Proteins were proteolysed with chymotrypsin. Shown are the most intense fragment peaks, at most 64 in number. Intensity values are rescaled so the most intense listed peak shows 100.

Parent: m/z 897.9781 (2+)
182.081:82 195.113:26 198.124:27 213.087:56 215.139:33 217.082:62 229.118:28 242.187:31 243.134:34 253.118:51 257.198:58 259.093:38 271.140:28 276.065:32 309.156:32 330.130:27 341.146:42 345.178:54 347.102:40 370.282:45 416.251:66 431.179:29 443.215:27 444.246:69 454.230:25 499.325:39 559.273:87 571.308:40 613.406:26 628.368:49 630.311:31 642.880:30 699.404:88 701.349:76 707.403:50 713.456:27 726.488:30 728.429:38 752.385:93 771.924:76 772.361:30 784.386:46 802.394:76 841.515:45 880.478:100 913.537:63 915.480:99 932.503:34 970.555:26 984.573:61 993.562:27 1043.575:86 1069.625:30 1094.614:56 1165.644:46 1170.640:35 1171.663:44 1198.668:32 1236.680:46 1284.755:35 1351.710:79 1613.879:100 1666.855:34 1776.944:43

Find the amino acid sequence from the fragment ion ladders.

The uncharged mass of the precursor at m/z 897.9781 (2+) is 1793.942 Da.

y-ion ladder, read starting at the C-terminus, from H2O plus a proton (19.018):
y1 182.081: +163.063 = Y
y2 253.118: +71.037 = A
y? 752.385: +499.267 = a gap (residues unknown)
y? 880.478: +128.093 = K
y? 993.562: +113.084 = L/I
y? 1094.614: +101.052 = T
y? 1165.644: +71.030 = A
y? 1236.680: +71.036 = A
y? 1351.710: +115.030 = D
y? 1666.855: +315.145 = a gap (residues unknown)
From the last y ion to the whole peptide (MH+): 128.09 = K

b ladder as read from the N-terminus, with a proton (1.007) as the base:
b? 345.178: +344.171 = a gap (residues unknown)
b? 444.246: +99.068 = V
b? 559.273: +115.027 = D
b? 630.311: +71.038 = A
b? 701.349: +71.038 = A
b? 802.394: +101.045 = T
b? 915.480: +113.086 = L/I
b? 1043.575: +128.095 = K
b? 1171.663: +128.088 = K
b? 1284.755: +113.092 = L/I
b? 1613.879: +329.124 = a gap (residues unknown)
The gap from the last b ion to the whole peptide (MH+, less water) is 163.06, which corresponds to Y

b 345.178 plus y 1666.855 differs from the neutral mass plus two protons by 216.08 = possibly D + T, or E + S (order not shown)
b 1284.755 plus y 253.118 differs from the neutral mass plus two protons by 258.08 = maybe E + E

Putting the steps together: K[216.08 Da]VDAATLKKL[258.08 Da]AY. This is not a full sequence. L stands for leucine or isoleucine, which have the same mass.

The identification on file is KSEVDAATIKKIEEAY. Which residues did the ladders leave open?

216.08: SE, 216.075 by calculation
258.08: EE, 258.085 by calculation
Calculated mass 1793.941 Da; observed 1793.942 Da.

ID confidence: very high
Peak assignments:
y1	182.081
b2-H2O	198.124
internal TI	215.139
internal SE	217.082
internal EV	229.118
internal IK	242.187
internal IE	243.134
y2	253.118
internal KK	257.198
internal EE	259.093
internal EEA	330.130
b3	345.178
internal IKK	370.282
a4	416.251
internal SEVD	431.179
internal IEEA	443.215
b4	444.246
internal KKIE	499.325
b5	559.273
b6	630.311
b12++	642.880
b7	701.349
b13++	707.403
y6	752.385
b14++	771.924
b8-H2O	784.386
b8	802.394
y7	880.478
b9	915.480
y8	993.562
b10	1043.575
y9	1094.614
y10	1165.644
b11	1171.663
y11	1236.680
b12	1284.755
y12	1351.710
b15	1613.879
y15	1666.855